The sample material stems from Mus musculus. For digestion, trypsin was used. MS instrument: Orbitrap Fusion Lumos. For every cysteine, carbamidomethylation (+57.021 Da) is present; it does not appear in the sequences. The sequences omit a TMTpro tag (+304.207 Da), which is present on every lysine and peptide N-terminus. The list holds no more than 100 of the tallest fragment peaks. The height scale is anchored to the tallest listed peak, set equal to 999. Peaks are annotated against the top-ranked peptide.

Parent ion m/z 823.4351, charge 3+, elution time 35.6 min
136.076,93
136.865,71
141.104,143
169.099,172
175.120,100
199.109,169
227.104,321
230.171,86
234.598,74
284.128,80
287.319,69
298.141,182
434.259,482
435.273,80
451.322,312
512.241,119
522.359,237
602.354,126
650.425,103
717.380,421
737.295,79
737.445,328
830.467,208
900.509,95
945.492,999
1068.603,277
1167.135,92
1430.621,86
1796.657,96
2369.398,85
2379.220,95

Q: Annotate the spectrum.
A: 451.322 y1 +K; 522.359 y2 +A; 650.425 y3 +Q; 737.445 y4 +S; 900.509 y5 +Y; 1068.603 y7 +PA; 434.259 b1 +E; 602.354 b3 +PA; 717.380 b4 +D; 830.467 b5 +L; 945.492 b6 +D; 141.104 internal-PA-CO; 169.099 internal-PA; 199.109 internal-PE-CO; 227.104 internal-PE; 284.128 internal-PAD; 298.141 internal-PEA; 512.241 internal-PADLD; 136.076 imm. Y

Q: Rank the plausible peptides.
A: EPADLDPEAASPAYSQAK 99%